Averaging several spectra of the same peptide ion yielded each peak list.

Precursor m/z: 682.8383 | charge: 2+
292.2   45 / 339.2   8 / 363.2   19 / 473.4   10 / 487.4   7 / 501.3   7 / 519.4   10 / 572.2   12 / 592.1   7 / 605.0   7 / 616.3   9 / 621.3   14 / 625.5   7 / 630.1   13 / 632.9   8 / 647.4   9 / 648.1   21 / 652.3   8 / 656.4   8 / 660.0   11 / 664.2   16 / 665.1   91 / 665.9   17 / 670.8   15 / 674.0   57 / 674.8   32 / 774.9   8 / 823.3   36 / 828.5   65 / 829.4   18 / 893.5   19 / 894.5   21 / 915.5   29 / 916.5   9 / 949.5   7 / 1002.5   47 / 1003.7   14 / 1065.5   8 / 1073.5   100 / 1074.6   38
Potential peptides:
- YQASSPDEGALVK | near certain, 99%
Mods: none; Formula: C59H93N15O22; Explained intensity: 50%; Taxon: Schizosaccharomyces pombe; Residues whose order the peaks leave open: Y1-Q2, P6-E8, G9-K13
Ion assignments:
b2	292.2
b3	363.2
y5	487.4
y6 or b6-18	616.3
prec-18^2	674.0
y8	828.5
y8 13C	829.4
y9	915.5
y9 13C	916.5
y10	1002.5
y11	1073.5
y11 13C	1074.6

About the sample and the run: Source organism: Schizosaccharomyces pombe. Dissociation method: CID. The fragment scans are low resolution (about ±0.5 m/z).